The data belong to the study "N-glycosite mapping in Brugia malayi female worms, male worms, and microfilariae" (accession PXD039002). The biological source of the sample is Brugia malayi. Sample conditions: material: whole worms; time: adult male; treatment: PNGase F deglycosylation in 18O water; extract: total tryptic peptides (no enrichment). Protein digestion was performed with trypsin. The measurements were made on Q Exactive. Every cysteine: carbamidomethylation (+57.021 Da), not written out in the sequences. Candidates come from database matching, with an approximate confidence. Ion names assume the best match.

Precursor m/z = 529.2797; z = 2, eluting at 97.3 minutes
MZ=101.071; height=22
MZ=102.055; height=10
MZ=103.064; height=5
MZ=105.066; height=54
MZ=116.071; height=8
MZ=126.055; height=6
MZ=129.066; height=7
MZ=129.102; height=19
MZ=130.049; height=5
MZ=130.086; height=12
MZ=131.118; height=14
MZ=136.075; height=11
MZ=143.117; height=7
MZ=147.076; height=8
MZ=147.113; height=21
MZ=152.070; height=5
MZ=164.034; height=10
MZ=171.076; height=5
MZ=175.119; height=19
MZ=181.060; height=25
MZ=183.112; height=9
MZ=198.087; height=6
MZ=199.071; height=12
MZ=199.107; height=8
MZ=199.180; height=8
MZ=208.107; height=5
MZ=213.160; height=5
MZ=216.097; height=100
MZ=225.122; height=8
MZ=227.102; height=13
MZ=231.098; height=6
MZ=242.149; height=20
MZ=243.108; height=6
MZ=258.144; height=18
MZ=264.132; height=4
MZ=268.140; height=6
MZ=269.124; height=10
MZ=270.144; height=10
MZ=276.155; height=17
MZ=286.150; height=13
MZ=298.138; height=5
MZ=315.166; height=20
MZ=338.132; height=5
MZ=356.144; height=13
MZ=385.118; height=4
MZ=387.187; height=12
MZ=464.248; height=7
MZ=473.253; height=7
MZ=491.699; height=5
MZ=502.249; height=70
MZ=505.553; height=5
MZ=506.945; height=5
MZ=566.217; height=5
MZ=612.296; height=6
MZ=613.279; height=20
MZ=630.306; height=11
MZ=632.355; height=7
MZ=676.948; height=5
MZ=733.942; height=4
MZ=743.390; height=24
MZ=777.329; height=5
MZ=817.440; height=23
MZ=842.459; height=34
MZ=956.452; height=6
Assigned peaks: 147.113 y1 +K | 276.155 y2 +E | 502.249 y4 +PE | 630.306 y5 +Q | 743.390 y6 +L | 842.459 y7 +V | 216.097 b2 +SQ | 315.166 b3 +V | 129.102 y1-H2O | 130.086 y1-NH3 | 258.144 y2-H2O | 387.187 y3-H2O | 612.296 y5-H2O | 613.279 y5-NH3 | 198.087 b2-H2O | 199.071 b2-NH3 | 298.138 b3-NH3 | 199.107 int PE-CO | 213.160 int VL | 227.102 int PE | 242.149 int LQ | 338.132 int PEE-H2O | 356.144 int PEE | 101.071 imm(Q) | 102.055 imm(E)
Putative peptide: SQVLQPEEK - 0.99
Chemical formula: C45H76N12O17 | Precursor mass error: -0.3 ppm | Protein: BMA-SPG-7, isoform d (bma-spg-7, A0A0I9NBH9) | Taxon: Brugia malayi | Measured neutral mass: 1056.545 Da | Residues whose order the peaks leave open: S1-Q2, P6-E7